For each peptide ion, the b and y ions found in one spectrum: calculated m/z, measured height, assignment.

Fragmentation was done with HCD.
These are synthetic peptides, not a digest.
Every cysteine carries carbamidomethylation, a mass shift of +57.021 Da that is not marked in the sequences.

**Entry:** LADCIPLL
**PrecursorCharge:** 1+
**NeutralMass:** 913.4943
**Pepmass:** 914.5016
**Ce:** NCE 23
300.155 3 b3
342.239 52 y3
455.323 5 y4
460.186 29 b4
573.270 100 b5
615.353 1 y5
670.323 6 b6
730.380 1 y6
783.407 16 b7

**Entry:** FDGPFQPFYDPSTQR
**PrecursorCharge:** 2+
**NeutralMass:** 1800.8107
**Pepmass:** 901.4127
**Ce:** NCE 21
175.119 2 y1
303.178 1 y2
417.177 2 b4
564.245 6 b5
588.310 36 y5
619.794 2 y10 2+
692.304 50 b6
703.337 14 y6
741.854 11 y12 2+
770.365 27 y13 2+
789.357 2 b7
827.878 2 y14 2+
866.400 7 y7
936.425 4 b8
1013.469 4 y8
1099.488 6 b9
1110.521 100 y9
1214.515 10 b10
1238.580 6 y10

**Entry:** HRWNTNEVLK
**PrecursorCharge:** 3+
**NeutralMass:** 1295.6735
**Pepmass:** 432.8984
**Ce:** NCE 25
147.113 32 y1
147.587 4 b2 2+
260.197 10 y2
294.167 3 b2
297.648 5 b4 2+
348.172 4 b5 2+
352.203 1 y6 2+
359.265 5 y3
405.194 9 b6 2+
469.715 100 b7 2+
488.308 3 y4
519.249 59 b8 2+
575.791 13 b9 2+
580.315 7 y9 2+
594.290 3 b4
602.351 4 y5
703.398 3 y6
809.380 2 b6
938.423 11 b7
1037.491 9 b8

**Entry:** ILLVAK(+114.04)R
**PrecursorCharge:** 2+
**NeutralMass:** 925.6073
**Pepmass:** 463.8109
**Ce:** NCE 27
227.175 50 b2
294.185 1 y4 2+
340.259 12 b3
350.727 9 y5 2+
407.269 4 y6 2+
417.257 4 y2
439.328 1 b4
488.294 35 y3
587.362 48 y4
700.446 100 y5
813.531 15 y6

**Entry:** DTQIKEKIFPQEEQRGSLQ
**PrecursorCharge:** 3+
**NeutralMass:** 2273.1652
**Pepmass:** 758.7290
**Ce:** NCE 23
147.076 50 y1
345.140 17 b3
458.225 8 b4
552.308 17 b9 2+
586.289 100 y10 2+
659.823 33 y11 2+
688.374 8 y6
817.416 17 y7
844.934 17 y14 2+
908.981 33 y15 2+
946.459 17 y8
965.523 17 y16 2+
1064.555 25 b18 2+
1103.609 17 b9
1171.570 25 y10

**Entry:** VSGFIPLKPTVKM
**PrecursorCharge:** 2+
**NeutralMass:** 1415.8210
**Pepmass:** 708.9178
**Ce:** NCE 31
150.058 2 y1
187.108 7 b2
244.129 8 b3
278.153 15 y2
377.222 8 y3
391.198 36 b4
457.281 14 y8 2+
504.282 12 b5
513.823 5 y9 2+
575.322 23 y5
615.868 5 y11 2+
659.384 8 y12 2+
703.417 5 y6
714.419 2 b7
816.501 3 y7
913.554 100 y8
1026.638 10 y9
1040.614 2 b10
1139.682 6 b11
1230.728 3 y11
1317.760 1 y12

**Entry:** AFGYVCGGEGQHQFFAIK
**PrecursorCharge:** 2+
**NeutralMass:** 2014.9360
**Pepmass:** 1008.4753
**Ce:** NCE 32
147.113 41 y1
219.113 59 b2
260.197 32 y2
276.134 100 b3
331.234 33 y3
439.198 47 b4
478.302 29 y4
538.266 18 b5
625.371 26 y5
631.320 9 y11 2+
659.831 9 y12 2+
698.297 7 b6
739.846 36 y13 2+
753.429 24 y6
769.828 4 b14 2+
789.380 25 y14 2+
812.340 4 b8
843.362 4 b15 2+
870.912 6 y15 2+
890.488 30 y7
899.422 19 y16 2+
941.382 3 b9
1018.547 4 y8
1075.568 30 y9
1204.611 6 y10
1261.632 14 y11
1318.654 55 y12
1391.580 9 b13
1478.685 70 y13
1538.648 6 b14
1577.753 24 y14
1685.717 4 b15
1756.754 5 b16
1797.838 3 y16